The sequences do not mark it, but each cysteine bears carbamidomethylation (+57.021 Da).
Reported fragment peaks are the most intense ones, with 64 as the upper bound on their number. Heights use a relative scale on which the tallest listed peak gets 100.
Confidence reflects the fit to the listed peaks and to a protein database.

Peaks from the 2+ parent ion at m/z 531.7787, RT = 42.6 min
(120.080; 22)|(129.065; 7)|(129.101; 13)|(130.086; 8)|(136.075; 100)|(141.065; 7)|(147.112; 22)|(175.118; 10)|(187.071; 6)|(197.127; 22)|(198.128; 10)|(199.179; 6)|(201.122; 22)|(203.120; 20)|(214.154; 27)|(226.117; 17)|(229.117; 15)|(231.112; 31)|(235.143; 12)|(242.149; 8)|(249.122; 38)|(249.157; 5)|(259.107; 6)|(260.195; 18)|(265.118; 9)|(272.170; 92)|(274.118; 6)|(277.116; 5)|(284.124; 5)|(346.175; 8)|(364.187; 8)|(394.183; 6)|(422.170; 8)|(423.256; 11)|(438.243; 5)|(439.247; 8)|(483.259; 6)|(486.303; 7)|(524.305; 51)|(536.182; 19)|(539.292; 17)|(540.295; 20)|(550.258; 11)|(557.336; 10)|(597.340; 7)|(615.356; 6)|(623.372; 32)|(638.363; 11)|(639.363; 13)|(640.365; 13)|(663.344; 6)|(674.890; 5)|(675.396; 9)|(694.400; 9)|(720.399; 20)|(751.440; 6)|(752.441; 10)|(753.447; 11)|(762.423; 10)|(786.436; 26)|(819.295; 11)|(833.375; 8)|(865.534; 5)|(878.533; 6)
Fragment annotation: Imm-F = 120.080, y1-18 = 129.101, y1-17 = 130.086, Imm-Y = 136.075, y1 = 147.112, a2 = 249.122, b2-18 = 259.107, y2 = 260.195, b2 = 277.116, internal-YVT-18 = 346.175, internal-YVT = 364.187, b3-18 = 422.170, y3 = 423.256, y4 = 524.305, y5 = 623.372, y6 = 786.436
Match: EFYVTYLK, 99%
Mods: none; Calculated mass: 1061.5433 Da; Share of listed intensity explained: 38%; Bonds covered: 6 of 7; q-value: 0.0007; Protein match: RNA-directed RNA polymerase (rrf-1, G5ECM1); Location: 992-999; Species: Caenorhabditis elegans; Observed mass: 1061.543 Da

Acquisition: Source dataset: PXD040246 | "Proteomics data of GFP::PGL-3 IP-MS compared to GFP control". Sample: Caenorhabditis elegans. The sample: material: embryos; treatment: heat stress (26 °C); extract: GFP-Trap immunoprecipitation. Cleaved with trypsin. MS instrument: Orbitrap Exploris 480 | fragmentation: HCD.